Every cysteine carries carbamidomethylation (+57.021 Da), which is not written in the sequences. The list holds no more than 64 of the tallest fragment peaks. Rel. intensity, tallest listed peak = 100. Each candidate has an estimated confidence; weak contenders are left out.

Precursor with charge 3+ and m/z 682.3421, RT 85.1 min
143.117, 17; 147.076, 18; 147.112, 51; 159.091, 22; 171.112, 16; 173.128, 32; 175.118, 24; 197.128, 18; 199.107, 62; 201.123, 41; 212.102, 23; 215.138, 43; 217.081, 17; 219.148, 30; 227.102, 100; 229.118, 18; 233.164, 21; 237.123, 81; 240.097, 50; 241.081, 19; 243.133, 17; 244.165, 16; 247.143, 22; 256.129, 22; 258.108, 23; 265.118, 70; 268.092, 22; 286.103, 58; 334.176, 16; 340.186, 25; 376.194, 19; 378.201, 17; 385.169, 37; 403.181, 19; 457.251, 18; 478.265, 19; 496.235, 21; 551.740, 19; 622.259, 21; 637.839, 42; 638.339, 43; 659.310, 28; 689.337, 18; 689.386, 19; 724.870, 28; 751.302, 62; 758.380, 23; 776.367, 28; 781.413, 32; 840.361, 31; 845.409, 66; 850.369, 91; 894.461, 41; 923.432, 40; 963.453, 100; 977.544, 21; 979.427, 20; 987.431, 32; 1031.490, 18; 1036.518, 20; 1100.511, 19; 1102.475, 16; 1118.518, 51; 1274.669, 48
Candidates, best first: {"EQPELSSPAEETLRPFSK": "high, 90%"}
Elemental formula: C89H141N23O32
Precursor mass error: -3.3 ppm
Backbone bonds with an ion: 7 of 17
Residues the ladder does not order: E1-Q2, P3-E4, P8-E10, E11-R14, P15-S17
Peak annotations:
147.11: y1
240.10: b2-H2O
241.08: b2-NH3
258.11: b2
478.27: y4
637.84: y11++
638.34: y11++ 13C
724.87: y13++
781.41: y14++
894.46: y16++
977.54: y8
1274.67: y11

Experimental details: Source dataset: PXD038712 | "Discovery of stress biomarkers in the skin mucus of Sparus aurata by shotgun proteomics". The sample was obtained from Sparus aurata. Conditions of this sample: material: skin mucus; treatment: hypoxia. Peptides were produced with trypsin as the protease. Note that the instrument was Q Exactive.